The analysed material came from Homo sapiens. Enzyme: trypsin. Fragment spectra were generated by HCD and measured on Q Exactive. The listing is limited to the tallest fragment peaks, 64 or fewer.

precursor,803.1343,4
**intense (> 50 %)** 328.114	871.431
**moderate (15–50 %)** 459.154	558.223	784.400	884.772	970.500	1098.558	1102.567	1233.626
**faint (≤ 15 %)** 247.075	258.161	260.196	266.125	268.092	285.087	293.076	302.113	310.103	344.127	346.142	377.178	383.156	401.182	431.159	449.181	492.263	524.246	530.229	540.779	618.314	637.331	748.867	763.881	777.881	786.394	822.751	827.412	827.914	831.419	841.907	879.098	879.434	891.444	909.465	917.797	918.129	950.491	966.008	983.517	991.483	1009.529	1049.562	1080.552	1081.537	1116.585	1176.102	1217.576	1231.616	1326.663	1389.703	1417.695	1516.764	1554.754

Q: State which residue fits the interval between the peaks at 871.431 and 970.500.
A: The gap amounts to 99.069; the matching residue is valine (V) at residue mass 99.068.

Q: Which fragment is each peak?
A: {"y3+": 377.18, "y4+": 524.25, "y5+": 637.33, "y6+": 784.40, "y7+": 871.43, "y8+": 970.50, "y9+": 1098.56, "y10++": 618.31, "y14++": 831.42, "y15++": 909.47, "y16++": 966.01, "y17++": 1009.53, "y18++": 1102.57, "y19++": 1176.10, "y20++": 1233.63, "y20+++": 822.75, "y21++": 1326.66, "y21+++": 884.77, "y22+++": 917.80, "b3+": 328.11, "b4+": 459.15, "b5+": 558.22, "y9-H2O+": 1080.55, "y9-NH3+": 1081.54, "y9-H2O++": 540.78, "b3-H2O+": 310.10, "a4+": 431.16, "a5+": 530.23, "int DM": 247.08, "int HQ": 266.13, "int WD": 302.11, "int PDM": 344.13, "int DMV": 346.14, "int VWD": 401.18, "int WDF": 449.18, "y22+++ M+1": 918.13}

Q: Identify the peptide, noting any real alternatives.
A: DPDMVWDFWSLRPESLHQVSFLFSDR (prob. 99%)